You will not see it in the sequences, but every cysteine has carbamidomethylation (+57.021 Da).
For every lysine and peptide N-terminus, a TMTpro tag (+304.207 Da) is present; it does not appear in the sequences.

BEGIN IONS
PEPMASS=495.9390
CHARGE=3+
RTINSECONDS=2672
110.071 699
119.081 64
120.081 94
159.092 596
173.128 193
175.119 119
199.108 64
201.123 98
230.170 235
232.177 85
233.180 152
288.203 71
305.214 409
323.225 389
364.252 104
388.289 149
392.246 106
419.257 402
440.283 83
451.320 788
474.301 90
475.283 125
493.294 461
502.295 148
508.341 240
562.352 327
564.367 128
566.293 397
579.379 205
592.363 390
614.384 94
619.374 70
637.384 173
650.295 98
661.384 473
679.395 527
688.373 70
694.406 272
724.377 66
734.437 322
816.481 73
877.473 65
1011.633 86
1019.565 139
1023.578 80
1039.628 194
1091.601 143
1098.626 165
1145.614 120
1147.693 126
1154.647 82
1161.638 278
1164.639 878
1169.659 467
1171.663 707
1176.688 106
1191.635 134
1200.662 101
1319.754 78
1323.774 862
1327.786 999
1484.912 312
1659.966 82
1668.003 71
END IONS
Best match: NM[+15.9949]WPEGK - 99%
Chemical formula: C54[13C]14H106N12[15N]4O18S
Precursor mass error: +0.6 ppm
Backbone bonds with an ion: 6 of 6
Source protein: Unconventional myosin-Id (Myo1d, Q63357)
Position in protein: 545-551
Stretches of unproven order: none
Identified fragments: 451.320 y1, 508.341 y2, 637.384 y3, 734.437 y4, 419.257 b1, 566.293 b2, 619.374 y3-18, 502.295 b2-64, 688.373 b3-64, 724.377 a3, 159.092 imm(W), 305.214 whole tag

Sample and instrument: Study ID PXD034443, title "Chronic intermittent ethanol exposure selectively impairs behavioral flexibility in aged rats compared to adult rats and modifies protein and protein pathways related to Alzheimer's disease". Origin (species): Rattus norvegicus. Digestion: trypsin. Data were collected on Q Exactive HF.